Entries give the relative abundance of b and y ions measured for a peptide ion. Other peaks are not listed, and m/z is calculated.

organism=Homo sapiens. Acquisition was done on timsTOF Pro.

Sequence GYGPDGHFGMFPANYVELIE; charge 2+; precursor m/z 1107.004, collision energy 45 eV
503.271 : 52 y4
602.340 : 22 y5
765.403 : 69 y6
888.363 : 48 b9
1019.404 : 100 b10
1047.536 : 17 y9
1166.472 : 46 b11
1611.669 : 34 b15

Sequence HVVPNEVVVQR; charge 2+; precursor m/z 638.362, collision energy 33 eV
237.135 : 68 b2
336.203 : 100 b3
501.314 : 30 y4
600.383 : 46 y5
676.341 : 28 b6
729.425 : 59 y6
843.468 : 55 y7
874.478 : 27 b8
940.521 : 76 y8
1039.589 : 65 y9
1138.658 : 33 y10

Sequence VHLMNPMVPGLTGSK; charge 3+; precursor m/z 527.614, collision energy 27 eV
330.190 : 47 y7^2
350.219 : 32 b3
392.214 : 28 y4
481.259 : 51 b4
505.298 : 20 y5
562.320 : 41 y6
595.302 : 100 b5
595.315 : 44 b11^2
645.839 : 21 b12^2
659.372 : 48 y7
692.355 : 46 b6
758.441 : 31 y8
823.395 : 25 b7
922.464 : 35 b8